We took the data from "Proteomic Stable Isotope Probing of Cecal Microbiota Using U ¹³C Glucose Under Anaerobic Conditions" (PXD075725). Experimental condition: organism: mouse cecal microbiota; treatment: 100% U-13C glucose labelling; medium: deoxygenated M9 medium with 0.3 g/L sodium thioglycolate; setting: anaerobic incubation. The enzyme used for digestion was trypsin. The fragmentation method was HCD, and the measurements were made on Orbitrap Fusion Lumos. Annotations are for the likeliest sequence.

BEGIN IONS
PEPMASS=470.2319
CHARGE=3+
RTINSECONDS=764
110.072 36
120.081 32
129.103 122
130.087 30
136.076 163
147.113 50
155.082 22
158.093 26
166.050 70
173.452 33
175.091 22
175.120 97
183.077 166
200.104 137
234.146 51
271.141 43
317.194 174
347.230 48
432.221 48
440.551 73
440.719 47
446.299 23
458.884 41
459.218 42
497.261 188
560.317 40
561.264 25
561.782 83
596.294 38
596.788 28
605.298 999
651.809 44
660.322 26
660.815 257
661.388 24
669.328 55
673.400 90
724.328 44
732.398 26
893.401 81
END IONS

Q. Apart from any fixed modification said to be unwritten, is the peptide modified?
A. No, nothing to report.

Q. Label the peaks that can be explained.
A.
- Y immonium, 136.076
- y1-NH3, 158.093
- y1, 175.120
- b2-NH3, 183.077
- b2, 200.104
- y3, 317.194
- y4, 432.221
- y7^2+, 440.719
- y8^2+, 497.261
- y5, 561.264
- y9^2+, 561.782
- y10-H2O^2+, 596.294
- y10-NH3^2+, 596.788
- y10^2+, 605.298
- y11-H2O^2+, 660.322
- y11-NH3^2+, 660.815
- y11^2+, 669.328
- y6, 724.328

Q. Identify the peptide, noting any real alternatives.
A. AQSELRYEDAAR (99%)

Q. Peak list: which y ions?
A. y1, y3, y4, y5, y6, y7, y8, y9, y10 and y11.

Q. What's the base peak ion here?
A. It is y10^2+ at m/z 605.298: the last 10 residues (SELRYEDAAR), charge 2+.

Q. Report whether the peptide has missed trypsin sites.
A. Yes; the enzyme missed 1, after R6.